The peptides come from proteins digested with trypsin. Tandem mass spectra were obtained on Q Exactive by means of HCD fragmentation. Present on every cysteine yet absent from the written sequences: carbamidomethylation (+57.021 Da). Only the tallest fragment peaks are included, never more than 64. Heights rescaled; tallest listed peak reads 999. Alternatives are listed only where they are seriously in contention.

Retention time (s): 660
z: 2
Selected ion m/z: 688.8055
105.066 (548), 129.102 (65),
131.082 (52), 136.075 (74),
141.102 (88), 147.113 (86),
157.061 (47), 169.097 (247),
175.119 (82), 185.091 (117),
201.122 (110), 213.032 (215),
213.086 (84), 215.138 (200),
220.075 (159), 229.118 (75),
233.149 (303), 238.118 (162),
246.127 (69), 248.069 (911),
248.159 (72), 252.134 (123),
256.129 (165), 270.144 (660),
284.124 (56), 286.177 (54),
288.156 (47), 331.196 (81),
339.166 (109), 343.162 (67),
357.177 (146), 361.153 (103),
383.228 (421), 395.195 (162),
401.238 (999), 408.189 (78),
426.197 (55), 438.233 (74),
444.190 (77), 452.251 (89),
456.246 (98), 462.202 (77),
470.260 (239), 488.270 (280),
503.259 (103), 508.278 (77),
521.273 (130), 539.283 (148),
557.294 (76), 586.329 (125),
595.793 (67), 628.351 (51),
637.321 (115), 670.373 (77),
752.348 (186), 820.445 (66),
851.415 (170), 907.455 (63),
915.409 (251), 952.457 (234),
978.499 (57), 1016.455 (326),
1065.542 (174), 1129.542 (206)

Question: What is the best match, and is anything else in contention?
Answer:
* SCLTYDELM[Oxidation]TK [99%]

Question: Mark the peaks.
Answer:
| m/z | ion |
|---|---|
| 129.102 | y1-H2O |
| 136.075 | imm. Y |
| 147.113 | y1 |
| 220.075 | a2 |
| 248.069 | b2 |
| 248.159 | y2 |
| 331.196 | y3-CH4SO |
| 361.153 | b3 |
| 395.195 | y3 |
| 444.190 | b4-H2O |
| 462.202 | b4 |
| 508.278 | y4 |
| 637.321 | y5 |
| 752.348 | y6 |
| 851.415 | y7-CH4SO |
| 915.409 | y7 |
| 952.457 | y8-CH4SO |
| 1016.455 | y8 |
| 1065.542 | y9-CH4SO |
| 1129.542 | y9 |

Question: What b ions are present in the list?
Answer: b2, b3 and b4.

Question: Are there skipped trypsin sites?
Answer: The peptide contains none.